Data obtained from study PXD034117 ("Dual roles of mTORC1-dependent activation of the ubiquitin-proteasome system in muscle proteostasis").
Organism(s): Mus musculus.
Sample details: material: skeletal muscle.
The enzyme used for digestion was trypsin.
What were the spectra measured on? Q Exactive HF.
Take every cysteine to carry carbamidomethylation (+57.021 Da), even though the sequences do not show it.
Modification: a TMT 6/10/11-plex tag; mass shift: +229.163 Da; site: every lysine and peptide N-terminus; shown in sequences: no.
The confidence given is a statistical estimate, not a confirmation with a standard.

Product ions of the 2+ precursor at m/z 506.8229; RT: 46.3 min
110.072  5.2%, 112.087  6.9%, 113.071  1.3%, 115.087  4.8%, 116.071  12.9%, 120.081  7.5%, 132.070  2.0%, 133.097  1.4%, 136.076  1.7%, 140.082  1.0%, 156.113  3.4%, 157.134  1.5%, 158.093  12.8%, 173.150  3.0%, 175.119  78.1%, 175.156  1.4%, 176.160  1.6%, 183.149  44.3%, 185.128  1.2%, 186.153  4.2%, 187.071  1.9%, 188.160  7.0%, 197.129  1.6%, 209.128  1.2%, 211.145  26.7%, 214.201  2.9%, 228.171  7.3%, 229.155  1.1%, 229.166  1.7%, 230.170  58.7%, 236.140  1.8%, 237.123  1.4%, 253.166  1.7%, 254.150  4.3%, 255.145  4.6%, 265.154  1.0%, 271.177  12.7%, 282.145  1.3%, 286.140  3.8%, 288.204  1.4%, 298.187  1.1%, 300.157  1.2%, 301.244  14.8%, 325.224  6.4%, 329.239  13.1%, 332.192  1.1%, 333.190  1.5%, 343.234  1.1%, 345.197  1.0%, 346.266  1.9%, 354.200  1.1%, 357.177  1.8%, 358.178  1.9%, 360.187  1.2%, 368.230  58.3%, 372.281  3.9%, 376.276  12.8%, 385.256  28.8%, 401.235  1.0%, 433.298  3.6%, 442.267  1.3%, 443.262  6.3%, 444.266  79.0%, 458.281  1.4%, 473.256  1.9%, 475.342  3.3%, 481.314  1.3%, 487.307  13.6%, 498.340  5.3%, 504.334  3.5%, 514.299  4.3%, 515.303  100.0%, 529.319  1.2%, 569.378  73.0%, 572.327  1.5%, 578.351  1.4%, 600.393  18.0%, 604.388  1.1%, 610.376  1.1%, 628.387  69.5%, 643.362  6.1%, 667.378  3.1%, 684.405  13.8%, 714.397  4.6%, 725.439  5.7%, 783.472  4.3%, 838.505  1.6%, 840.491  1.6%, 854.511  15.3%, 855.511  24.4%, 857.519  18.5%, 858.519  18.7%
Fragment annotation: {"R-NH3 immonium": 112.09, "internal AI-CO": 157.13, "y1-NH3": 158.09, "y1": 175.12, "internal IP-CO": 183.15, "internal AI": 185.13, "internal DA": 187.07, "internal IP": 211.15, "intact tag": 230.17, "y2-NH3": 271.18, "y2": 288.20, "internal DAI": 300.16, "a1": 301.24, "b1": 329.24, "y3-NH3": 368.23, "y3": 385.26, "b2": 444.27, "y4-NH3": 481.31, "a3": 487.31, "y4": 498.34, "b3": 515.30, "y5": 569.38, "a4": 600.39, "b4-H2O": 610.38, "b4": 628.39, "y6-NH3": 667.38, "y6": 684.41, "b5": 725.44}
Best match: VDAIPIR [confident, 99%]
Mass error: +3.2 ppm
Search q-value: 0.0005
Taxon: Mus musculus
Precursor neutral mass: 1011.631 Da
Stretches of unproven order: none